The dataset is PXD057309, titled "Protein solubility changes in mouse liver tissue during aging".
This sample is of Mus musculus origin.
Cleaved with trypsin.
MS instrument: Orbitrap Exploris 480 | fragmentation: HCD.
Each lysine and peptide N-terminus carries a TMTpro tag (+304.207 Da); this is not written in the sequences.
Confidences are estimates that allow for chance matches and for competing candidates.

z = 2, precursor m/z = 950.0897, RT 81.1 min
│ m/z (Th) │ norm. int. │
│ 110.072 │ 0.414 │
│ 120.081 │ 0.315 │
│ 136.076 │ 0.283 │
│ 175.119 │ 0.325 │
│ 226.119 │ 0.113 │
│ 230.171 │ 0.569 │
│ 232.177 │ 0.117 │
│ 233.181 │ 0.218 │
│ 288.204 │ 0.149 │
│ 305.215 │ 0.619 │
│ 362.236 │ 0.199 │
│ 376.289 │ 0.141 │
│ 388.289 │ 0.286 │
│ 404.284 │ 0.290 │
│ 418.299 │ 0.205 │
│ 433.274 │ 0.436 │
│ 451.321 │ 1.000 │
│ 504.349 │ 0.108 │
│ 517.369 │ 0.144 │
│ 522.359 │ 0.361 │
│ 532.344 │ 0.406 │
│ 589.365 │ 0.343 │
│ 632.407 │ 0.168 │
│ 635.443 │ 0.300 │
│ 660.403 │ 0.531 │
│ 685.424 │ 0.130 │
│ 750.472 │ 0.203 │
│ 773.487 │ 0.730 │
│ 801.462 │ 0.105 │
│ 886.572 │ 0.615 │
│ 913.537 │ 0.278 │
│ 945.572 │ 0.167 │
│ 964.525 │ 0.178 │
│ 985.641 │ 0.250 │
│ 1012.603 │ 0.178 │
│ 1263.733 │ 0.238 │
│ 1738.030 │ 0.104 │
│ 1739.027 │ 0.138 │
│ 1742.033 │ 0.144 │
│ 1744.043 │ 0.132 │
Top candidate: GAVGALLVYDIAK picked at isotope +1
Confidence in the match: good
Alternative assignments: none close
Modifications: only the fixed ones
Measured neutral mass: 1898.165 Da (M+1 peak)
Peak identities:
- 136.076: immonium Y
- 305.215: whole tag
- 362.236: b1
- 433.274: b2
- 451.321: y1
- 504.349: a3
- 522.359: y2
- 532.344: b3
- 589.365: b4
- 632.407: a5
- 635.443: y3
- 660.403: b5
- 750.472: y4
- 773.487: b6
- 886.572: b7
- 913.537: y5
- 985.641: b8
- 1012.603: y6
- 1263.733: b10